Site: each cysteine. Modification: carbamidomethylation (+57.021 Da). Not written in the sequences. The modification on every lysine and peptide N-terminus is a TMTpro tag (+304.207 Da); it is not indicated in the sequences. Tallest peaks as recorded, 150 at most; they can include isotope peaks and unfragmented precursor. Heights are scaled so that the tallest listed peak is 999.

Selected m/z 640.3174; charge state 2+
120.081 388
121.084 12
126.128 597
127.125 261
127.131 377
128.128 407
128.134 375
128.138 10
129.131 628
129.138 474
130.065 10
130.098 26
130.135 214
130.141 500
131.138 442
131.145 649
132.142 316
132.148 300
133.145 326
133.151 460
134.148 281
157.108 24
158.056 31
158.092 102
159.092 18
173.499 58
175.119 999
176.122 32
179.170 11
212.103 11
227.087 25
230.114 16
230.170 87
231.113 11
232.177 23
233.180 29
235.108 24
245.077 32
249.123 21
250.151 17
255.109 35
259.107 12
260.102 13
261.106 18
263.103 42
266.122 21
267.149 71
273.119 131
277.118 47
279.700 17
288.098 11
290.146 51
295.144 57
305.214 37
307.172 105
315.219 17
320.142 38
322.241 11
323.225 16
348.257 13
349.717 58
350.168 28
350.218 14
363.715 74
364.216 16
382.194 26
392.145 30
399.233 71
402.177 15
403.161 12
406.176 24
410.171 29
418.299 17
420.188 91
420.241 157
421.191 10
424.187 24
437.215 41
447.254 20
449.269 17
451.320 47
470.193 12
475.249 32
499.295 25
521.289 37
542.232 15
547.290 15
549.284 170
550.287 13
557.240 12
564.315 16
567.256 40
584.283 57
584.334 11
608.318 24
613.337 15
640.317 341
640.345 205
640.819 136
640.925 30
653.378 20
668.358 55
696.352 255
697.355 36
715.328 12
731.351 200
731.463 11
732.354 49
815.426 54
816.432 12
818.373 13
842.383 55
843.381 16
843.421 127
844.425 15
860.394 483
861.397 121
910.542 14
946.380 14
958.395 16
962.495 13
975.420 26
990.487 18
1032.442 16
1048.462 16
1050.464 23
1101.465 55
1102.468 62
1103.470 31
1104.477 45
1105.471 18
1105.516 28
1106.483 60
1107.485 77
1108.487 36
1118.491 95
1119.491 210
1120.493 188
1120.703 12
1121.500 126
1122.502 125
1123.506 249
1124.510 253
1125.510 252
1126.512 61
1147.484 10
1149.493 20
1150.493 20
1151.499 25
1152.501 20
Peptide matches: {"DEFFFDR": 0.99}
Modified residues: only the fixed ones
Formula: C54[13C]7H83N11[15N]2O17
Intensity explained: 75%
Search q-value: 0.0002
Measured neutral mass: 1278.620 Da
Matched peaks: 120.081: Imm-F; 121.084: Imm-F isotope; 126.128: tag reporter; 127.125: tag reporter; 127.131: tag reporter; 128.128: tag reporter; 128.134: tag reporter; 128.138: tag reporter; 129.131: tag reporter; 129.138: tag reporter; 130.135: tag reporter; 130.141: tag reporter; 131.138: tag reporter; 131.145: tag reporter; 132.142: tag reporter; 132.148: tag reporter; 133.145: tag reporter; 133.151: tag reporter; 134.148: tag reporter; 157.108: y1-H2O; 158.092: y1-NH3; 175.119: y1; 176.122: y1 isotope; 235.108: internal FD-CO; 249.123: internal EF-CO; 259.107: internal EF-H2O; 263.103: internal FD; 267.149: internal FF-CO; 273.119: y2-NH3; 277.118: internal EF; 290.146: y2; 295.144: internal FF; 305.214: intact tag; 406.176: internal EFF-H2O; 410.171: internal FFD; 420.188: y3-NH3; 420.241: b1; 421.191: y3-NH3 isotope; 424.187: internal EFF; 437.215: y3; 521.289: a2; 549.284: b2; 550.287: b2 isotope; 557.240: internal FFFD; 567.256: y4-NH3; 584.283: y4; 640.317: p++; 640.819: p++ isotope; 668.358: a3; 696.352: b3; 697.355: b3 isotope; 731.351: y5; 732.354: y5 isotope; 815.426: a4; 816.432: a4 isotope; 842.383: y6-H2O; 843.381: y6-H2O isotope; 843.421: b4; 844.425: b4 isotope; 860.394: y6; 861.397: y6 isotope; 962.495: a5; 990.487: b5; 1105.516: b6

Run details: Species sampled: Rattus norvegicus. Sample conditions: material: whole brain. The proteins had been digested by trypsin. How were the spectra acquired? On Orbitrap Fusion, using HCD.